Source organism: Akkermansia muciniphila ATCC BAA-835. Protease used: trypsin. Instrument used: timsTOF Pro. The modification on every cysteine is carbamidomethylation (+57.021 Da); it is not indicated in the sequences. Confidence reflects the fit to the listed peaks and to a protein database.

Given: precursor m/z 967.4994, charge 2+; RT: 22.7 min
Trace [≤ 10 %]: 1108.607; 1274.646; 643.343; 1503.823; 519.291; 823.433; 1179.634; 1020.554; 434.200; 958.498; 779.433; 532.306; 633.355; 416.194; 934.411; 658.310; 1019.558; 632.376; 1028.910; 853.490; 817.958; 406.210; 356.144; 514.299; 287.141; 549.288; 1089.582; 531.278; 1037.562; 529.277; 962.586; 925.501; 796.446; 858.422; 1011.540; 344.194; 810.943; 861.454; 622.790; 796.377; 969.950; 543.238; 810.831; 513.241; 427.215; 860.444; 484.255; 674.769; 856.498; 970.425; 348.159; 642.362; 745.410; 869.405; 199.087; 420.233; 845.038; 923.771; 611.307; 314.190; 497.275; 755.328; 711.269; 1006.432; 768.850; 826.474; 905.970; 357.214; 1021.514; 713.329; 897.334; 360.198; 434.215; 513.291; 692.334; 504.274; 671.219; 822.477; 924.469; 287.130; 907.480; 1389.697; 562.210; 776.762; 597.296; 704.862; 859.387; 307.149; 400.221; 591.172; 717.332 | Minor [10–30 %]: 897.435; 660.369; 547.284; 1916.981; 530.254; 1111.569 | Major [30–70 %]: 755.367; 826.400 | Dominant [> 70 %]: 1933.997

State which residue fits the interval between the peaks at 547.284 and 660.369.
That is a gap of 113.085, so it matches leucine or isoleucine (L/I) (residue mass 113.084).

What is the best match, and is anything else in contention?
  QSAFLIYTLAAPQPEER (99%)

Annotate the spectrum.
287.130 b3 | 356.144 PEE internal | 357.214 TLAA internal | 416.194 b4-18 | 434.200 b4 | 519.291 a5 | 529.277 b5-18 | 530.254 y4 | 547.284 b5 | 632.376 a6 | 642.362 b6-18 | 643.343 b6-17 | 658.310 y5 | 660.369 b6 | 755.367 y6 | 823.433 b7 | 826.400 y7 | 897.435 y8 | 924.469 b8 | 958.498 precursor-18(2+) | 1019.558 b9-18 | 1037.562 b9 | 1108.607 b10 | 1111.569 y10 | 1179.634 b11 | 1274.646 y11 | 1933.997 precursor

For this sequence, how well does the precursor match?
The error is -5.3 ppm, given a calculated m/z of 967.5045.

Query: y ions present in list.
y4, y5, y6, y7, y8, y10 and y11.

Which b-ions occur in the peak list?
b3, b4, b5, b6, b7, b8, b9, b10 and b11.

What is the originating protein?
Uncharacterized protein (Amuc_1272, B2URL2), residues 109 to 125.